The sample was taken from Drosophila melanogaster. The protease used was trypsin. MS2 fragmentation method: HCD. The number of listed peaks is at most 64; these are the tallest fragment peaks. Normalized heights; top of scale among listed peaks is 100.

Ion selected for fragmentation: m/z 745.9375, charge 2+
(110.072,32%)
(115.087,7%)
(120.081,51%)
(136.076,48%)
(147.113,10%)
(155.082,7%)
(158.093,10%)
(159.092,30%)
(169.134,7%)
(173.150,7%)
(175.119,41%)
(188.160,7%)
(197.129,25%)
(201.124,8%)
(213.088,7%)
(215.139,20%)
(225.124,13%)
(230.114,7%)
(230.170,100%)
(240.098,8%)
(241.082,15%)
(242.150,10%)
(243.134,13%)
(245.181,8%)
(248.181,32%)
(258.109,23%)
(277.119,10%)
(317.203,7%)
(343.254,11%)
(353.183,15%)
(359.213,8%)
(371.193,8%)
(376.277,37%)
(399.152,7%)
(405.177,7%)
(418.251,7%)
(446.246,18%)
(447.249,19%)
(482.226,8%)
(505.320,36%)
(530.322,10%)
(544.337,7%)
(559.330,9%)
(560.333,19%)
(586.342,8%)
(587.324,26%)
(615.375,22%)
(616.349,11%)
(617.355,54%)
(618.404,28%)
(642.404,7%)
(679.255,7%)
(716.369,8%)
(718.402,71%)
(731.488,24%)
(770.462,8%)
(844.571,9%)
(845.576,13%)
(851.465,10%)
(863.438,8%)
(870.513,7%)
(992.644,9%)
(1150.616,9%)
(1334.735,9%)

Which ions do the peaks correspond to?
F immonium: 120.081
a2+: 215.139
b2-H2O+: 225.124
cleaved tag: 230.170
b2+: 243.134
b3-H2O+: 353.183
b3+: 371.193
y1+: 376.277
internal-QEF: 405.177
b4-H2O+: 482.226
y2+: 505.320
y3+: 618.404
y4+: 731.488
y5+: 844.571

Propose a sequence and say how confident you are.
ELQEFLLIEK(+229.16)
Probability: 0.99

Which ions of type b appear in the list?
b2 and b3.